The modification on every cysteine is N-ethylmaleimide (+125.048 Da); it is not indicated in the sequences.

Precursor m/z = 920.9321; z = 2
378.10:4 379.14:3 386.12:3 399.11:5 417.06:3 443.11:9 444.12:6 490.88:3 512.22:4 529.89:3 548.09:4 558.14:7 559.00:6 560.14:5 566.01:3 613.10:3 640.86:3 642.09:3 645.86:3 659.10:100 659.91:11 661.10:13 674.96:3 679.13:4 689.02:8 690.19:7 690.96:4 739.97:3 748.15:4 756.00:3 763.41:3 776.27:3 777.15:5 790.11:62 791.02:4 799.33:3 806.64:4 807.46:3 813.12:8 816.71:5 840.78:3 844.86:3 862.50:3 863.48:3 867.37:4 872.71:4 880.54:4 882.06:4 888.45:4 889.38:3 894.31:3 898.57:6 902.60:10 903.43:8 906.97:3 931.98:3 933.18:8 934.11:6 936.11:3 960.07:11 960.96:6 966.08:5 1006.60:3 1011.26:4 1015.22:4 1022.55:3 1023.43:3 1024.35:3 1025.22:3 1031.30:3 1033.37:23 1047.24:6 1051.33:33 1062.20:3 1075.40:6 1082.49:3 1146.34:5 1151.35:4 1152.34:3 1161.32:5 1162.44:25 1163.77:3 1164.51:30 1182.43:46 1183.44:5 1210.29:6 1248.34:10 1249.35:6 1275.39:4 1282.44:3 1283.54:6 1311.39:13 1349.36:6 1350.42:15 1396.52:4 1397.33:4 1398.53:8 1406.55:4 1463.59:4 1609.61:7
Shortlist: {"SVTFMISDGIMPSNEGR": "99%"}
Elemental formula: C77H125N21O27S2; Precursor error: +0.1 ppm; Matched intensity: 55%; Bonds covered: 8 of 16; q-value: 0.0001; Order not fixed by the main ion series: S1-F4, G9-I10, P12-E15, G16-R17
Fragment ions: 659.10 = y6; 790.11 = y7; 1182.43 = b11; 1051.33 = b10; 1164.51 = b11-H2O; 1162.44 = y11; 1033.37 = b10-H2O; 661.10 = b6-H2O; 960.07 = y9; 659.91 = y6 iso1; 443.11 = y8-H2O(2+); 1609.61 = b15; 1075.40 = y10; 960.96 = y9 iso1; 1183.44 = b11 iso1; 1463.59 = b14-NH3; 791.02 = y7 iso1; 1406.55 = y13; 548.09 = b5-H2O; 679.13 = b6; 1275.39 = y12; 748.15 = b7-H2O; 417.06 = b4-H2O; 566.01 = b5

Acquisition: Cleavage enzyme: trypsin. Peptides were fragmented with CID and the spectra were recorded on Orbitrap Fusion Lumos. MS2 resolution: low (0.5 m/z tolerance).